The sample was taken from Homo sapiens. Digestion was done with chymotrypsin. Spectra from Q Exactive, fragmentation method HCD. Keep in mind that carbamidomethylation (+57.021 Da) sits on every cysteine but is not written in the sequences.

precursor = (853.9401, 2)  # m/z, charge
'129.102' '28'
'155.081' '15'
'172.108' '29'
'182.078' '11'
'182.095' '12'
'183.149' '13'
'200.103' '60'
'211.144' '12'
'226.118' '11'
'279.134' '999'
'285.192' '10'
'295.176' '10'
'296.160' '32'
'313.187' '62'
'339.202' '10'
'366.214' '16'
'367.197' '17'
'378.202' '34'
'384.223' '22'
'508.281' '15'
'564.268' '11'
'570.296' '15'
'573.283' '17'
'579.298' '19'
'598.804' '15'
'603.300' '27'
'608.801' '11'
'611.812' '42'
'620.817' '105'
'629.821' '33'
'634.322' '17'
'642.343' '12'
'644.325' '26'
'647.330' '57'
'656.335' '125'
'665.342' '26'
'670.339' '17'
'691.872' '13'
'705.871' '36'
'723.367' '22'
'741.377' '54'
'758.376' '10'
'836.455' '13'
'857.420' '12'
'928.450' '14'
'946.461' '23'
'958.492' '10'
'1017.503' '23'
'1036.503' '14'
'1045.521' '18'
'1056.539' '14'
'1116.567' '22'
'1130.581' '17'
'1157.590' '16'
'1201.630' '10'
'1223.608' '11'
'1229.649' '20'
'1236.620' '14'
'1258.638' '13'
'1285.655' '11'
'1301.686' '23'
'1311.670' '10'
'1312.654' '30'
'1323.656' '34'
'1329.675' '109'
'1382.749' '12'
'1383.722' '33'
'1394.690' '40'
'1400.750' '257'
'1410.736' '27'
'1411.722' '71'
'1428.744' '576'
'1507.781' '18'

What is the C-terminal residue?
Residue: tyrosine (Y).

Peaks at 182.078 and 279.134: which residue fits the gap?
Subtraction gives 97.056, which matches the residue mass of proline (P) (97.053).

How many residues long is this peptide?
Residue count: 16.

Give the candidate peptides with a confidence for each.
QALASTVNRDTTAVPY
P(correct): 99%

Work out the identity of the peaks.
172.108: a2; 182.078: y1; 200.103: b2; 279.134: y2; 285.192: a3; 295.176: b3-H2O; 296.160: b3-NH3; 313.187: b3; 366.214: b4-H2O; 367.197: b4-NH3; 378.202: y3; 384.223: b4; 570.296: b11-H2O²⁺; 579.298: b11²⁺; 620.817: b12-H2O²⁺; 629.821: b12²⁺; 656.335: b13-H2O²⁺; 665.342: b13²⁺; 705.871: b14-H2O²⁺; 1036.503: y9; 1056.539: b10; 1157.590: b11; 1236.620: y11; 1258.638: b12; 1301.686: a13; 1311.670: b13-H2O; 1312.654: b13-NH3; 1323.656: y12; 1329.675: b13; 1394.690: y13; 1400.750: a14; 1410.736: b14-H2O; 1411.722: b14-NH3; 1428.744: b14; 1507.781: y14

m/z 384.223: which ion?
Ion: b4. m/z: 384.223. Corresponds to the first 4 residues (QALA), charge 1+.

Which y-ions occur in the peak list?
y1, y2, y3, y9, y11, y12, y13 and y14.

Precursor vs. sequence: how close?
Calc. m/z 853.9390, error +1.2 ppm.